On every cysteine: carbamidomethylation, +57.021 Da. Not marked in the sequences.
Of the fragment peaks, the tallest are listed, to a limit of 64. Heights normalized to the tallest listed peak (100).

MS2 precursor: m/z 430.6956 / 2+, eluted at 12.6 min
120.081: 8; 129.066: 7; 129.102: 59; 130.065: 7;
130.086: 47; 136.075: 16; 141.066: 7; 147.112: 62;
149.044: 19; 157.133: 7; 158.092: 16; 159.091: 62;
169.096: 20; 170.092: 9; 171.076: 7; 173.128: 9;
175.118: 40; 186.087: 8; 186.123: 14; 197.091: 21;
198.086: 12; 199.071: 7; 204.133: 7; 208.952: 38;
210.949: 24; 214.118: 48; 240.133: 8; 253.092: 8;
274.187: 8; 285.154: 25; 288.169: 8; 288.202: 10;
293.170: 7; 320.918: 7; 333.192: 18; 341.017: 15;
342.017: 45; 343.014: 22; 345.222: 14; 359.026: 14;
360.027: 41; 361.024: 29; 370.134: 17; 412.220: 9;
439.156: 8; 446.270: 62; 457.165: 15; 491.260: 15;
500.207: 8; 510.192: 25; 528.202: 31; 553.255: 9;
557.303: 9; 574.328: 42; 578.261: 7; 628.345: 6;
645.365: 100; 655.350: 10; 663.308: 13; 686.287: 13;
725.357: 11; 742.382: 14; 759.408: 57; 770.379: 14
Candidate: QS(-18.01)GDSAWK
Match confidence: fair
Not ruled out: QSGD(-18.01)SAWK, speculative
These differ only in where the modification sits.
From protein: Titin (Ttn, A2ASS6)
Position in protein: 32260-32267
Species: Mus musculus
Measured neutral mass: 859.377 Da
Peak labels (first sequence):
y1-H2O 129.102
y1-NH3 130.086
y1 147.112
Imm-W 159.091
a2 170.092
b2 198.086
y2 333.192
b4 370.134
b5-H2O 439.156
b5 457.165
y4 491.260
a6 500.207
b6-H2O 510.192
b6 528.202
y6 663.308

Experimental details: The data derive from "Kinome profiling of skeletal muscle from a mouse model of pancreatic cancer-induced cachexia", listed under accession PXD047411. Source organism: Mus musculus. Recorded for this sample: strain: C57BL/6J; material: quadriceps muscle; extract: multiplexed kinase inhibitor bead enrichment. enzyme=trypsin. Mass spectrometer: Q Exactive HF. Fragmentation method: HCD.